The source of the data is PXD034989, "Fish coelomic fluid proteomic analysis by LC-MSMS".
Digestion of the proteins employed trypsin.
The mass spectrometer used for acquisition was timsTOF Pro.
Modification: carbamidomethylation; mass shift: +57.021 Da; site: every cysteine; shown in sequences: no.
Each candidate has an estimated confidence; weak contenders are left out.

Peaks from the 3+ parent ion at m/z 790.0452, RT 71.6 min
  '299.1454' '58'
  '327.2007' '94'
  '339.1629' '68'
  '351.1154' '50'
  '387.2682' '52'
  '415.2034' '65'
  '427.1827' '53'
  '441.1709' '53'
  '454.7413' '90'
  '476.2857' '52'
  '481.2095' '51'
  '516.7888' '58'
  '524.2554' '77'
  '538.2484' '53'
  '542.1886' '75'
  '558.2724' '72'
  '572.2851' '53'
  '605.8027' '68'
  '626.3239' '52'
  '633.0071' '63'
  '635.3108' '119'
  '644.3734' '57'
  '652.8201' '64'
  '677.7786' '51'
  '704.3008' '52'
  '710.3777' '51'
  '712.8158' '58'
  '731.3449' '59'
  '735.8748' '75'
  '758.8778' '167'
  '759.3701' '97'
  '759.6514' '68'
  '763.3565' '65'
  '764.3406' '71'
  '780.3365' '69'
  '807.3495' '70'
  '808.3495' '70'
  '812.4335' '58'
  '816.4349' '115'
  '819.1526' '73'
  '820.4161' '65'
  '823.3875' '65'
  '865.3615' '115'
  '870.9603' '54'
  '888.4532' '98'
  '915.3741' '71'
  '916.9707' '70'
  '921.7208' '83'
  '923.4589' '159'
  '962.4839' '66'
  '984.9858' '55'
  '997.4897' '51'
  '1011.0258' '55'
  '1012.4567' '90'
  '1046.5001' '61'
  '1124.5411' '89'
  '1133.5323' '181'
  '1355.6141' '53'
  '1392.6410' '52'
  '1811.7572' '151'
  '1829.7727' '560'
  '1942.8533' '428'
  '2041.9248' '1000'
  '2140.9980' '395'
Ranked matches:
  NLVVITDGDSHDDVEDAADVLR: fairly high
Mods: none | Molecular formula: C98H158N28O40 | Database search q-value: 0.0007 | Source protein: VWFA domain-containing protein (A0A8C9XHF1) | Residues: 1286-1307 | Residues whose order the peaks leave open: N1-L2, T6-D7, G8-V14, E15-D16, A17-D19, V20-R22
Annotation: 2041.92 = y19; 1829.77 = y17; 1942.85 = y18; 2141.00 = y20; 1811.76 = y17-H2O; 888.45 = y8; 327.20 = b3; 1012.46 = y19-H2O^2+; 807.35 = y15^2+; 712.82 = y13-NH3^2+; 644.37 = y6; 387.27 = y3; 997.49 = b10-NH3